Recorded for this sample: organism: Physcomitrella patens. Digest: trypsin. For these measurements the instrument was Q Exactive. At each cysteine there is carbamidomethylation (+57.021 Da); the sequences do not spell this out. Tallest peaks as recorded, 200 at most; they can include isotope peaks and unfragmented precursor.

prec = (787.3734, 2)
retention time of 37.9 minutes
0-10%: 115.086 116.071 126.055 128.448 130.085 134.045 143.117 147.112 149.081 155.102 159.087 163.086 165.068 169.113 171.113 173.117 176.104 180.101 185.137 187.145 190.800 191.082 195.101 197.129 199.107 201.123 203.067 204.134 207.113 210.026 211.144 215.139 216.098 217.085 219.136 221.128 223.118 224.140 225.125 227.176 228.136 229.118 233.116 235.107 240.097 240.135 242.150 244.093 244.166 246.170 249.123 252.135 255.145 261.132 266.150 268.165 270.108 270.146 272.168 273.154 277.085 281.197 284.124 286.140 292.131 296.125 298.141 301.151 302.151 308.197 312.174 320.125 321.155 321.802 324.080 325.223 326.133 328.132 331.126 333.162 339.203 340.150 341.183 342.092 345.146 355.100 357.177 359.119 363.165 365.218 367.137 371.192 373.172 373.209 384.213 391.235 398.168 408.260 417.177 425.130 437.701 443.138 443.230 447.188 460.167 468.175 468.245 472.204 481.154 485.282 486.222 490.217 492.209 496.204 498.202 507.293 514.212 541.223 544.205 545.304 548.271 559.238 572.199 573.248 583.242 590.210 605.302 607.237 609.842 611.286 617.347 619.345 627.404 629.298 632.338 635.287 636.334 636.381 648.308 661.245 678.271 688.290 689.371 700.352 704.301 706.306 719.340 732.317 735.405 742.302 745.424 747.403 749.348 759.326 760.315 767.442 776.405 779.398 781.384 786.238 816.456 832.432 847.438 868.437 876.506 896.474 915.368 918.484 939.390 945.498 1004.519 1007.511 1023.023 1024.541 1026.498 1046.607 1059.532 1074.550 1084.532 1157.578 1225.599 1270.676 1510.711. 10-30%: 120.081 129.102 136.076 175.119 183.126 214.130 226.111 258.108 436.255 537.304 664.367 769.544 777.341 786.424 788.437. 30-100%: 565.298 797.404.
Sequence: FTNEDVAPPLQEVD
Assignment confidence: 99%
Formula: C69H104N16O26 | Precursor mass error: +0.9 ppm | Explained intensity: 34% | Backbone bonds with an ion: 10 of 13 | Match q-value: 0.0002 | From protein: KOW domain-containing protein (LOC112280989, A0A2K1KNX2) | Order taken from the database: F1-T2, P9-L10, Q11-E12
Annotation:
  120.08 imm. F
  134.05 y1
  221.13 a2
  233.12 y2
  249.12 b2
  266.15 internal APP
  268.17 internal VAP
  286.14 internal DVA
  308.20 internal PPL
  339.20 internal PLQ
  357.18 internal QEV
  359.12 internal NED
  363.17 b3
  365.22 internal VAPP
  371.19 internal LQE
  436.26 internal PPLQ
  460.17 internal TNED
  468.25 internal PLQE
  472.20 y4-H2O
  490.22 y4
  492.21 b4
  565.30 internal PPLQE
  590.21 b5-NH3
  607.24 b5
  664.37 internal PPLQEV
  688.29 b6-H2O
  700.35 y6
  706.31 b6
  749.35 a7
  759.33 b7-H2O
  760.32 b7-NH3
  777.34 b7
  779.40 y7-H2O
  797.40 y7
  868.44 y8
  1084.53 b10